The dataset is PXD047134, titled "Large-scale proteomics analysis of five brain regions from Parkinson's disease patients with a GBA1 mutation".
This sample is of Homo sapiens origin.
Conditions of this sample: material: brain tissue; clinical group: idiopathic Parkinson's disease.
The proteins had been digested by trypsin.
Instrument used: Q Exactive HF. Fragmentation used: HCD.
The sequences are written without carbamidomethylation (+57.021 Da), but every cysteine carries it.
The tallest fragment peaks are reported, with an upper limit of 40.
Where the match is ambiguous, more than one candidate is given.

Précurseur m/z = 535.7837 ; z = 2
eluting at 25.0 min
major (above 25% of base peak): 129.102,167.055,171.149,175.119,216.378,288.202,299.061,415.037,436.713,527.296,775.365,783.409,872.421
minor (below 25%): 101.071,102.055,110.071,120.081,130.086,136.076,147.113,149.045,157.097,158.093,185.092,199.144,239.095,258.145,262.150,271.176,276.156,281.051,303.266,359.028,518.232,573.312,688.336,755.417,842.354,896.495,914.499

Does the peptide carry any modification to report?
None.

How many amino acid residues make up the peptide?
10 residues in total.

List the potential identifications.
VVPSDAQQAR
Probability: 99%
Other possibilities: none found

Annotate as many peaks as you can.
y1 (175.119) | y8^2+ (436.713) | y8 (872.421) | a2 (171.149) | y7 (775.365) | y6 (688.336) | y5 (573.312) | y1-NH3 (158.093) | immonium Q (101.071) | b2 (199.144)

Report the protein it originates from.
Metabotropic glutamate receptor 5 (GRM5, P41594), residues 191 to 200.

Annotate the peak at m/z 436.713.
m/z 436.713 is assigned as y8^2+, that is, the last 8 residues (PSDAQQAR), charge 2+.

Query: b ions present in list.
b2.